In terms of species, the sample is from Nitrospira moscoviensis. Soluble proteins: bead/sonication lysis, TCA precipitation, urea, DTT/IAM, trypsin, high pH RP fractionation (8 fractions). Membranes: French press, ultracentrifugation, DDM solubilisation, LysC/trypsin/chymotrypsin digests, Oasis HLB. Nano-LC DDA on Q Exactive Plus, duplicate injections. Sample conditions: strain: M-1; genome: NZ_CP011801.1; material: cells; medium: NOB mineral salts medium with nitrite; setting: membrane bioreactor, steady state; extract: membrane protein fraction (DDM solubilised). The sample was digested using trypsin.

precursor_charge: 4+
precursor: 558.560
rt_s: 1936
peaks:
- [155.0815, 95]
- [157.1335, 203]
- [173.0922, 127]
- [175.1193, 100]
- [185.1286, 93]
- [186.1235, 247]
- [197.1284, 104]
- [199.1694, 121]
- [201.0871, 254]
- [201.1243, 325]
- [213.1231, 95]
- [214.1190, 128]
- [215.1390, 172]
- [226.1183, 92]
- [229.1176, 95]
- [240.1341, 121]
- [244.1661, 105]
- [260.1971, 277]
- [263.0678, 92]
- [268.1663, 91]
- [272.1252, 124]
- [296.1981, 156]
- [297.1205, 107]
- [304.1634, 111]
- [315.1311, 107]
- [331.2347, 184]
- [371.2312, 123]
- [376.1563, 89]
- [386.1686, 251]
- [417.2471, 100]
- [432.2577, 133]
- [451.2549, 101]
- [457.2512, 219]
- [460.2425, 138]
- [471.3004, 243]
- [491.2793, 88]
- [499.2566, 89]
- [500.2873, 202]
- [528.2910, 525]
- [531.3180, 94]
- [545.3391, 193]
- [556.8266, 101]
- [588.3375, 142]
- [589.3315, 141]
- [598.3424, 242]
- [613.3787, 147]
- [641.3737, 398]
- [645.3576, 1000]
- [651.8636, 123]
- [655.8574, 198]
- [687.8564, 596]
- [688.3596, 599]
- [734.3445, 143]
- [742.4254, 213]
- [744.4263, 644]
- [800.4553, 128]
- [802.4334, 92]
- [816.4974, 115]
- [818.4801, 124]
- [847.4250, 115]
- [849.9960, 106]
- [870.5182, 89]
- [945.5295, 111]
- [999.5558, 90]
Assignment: TRQAAITKELM(+15.99)DIVGGAEALK
Assignment confidence: 0.99
Chemical formula: C95H167N27O32S | Intensity explained: 64% | Cleavages seen: 14 of 20 | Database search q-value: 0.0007 | Source protein: ATP synthase gamma chain (atpG, A0A0K2G6Y5) | Species: Nitrospira moscoviensis | Order taken from the database: T1-A4, M11-D12, A17-E18, L20-K21
Ions assigned: int(AI-CO) = 157.1335; int(AE-CO) = 173.0922; int(AI) = 185.1286; int(IT-H2O) = 197.1284; int(AE) = 201.0871; int(DI-CO) = 201.1243; int(VGG) = 214.1190; int(IT) = 215.1390; int(DI) = 229.1176; y(2) = 260.1971; int(M(+15.99)D) = 263.0678; int(AEA) = 272.1252; int(GGAE) = 315.1311; y(3) = 331.2347; int(KEL) = 371.2312; int(LM(+15.99)D) = 376.1563; b(4) = 457.2512; b(9)-H2O++ = 491.2793; b(9)++ = 500.2873; b(5) = 528.2910; y(5) = 531.3180; b(10)++ = 556.8266; y(6) = 588.3375; a(6) = 613.3787; b(6) = 641.3737; y(7) = 645.3576; b(12)++ = 687.8564; b(12)++ M+1 = 688.3596; b(7) = 742.4254; y(8) = 744.4263; b(8) = 870.5182; b(9) = 999.5558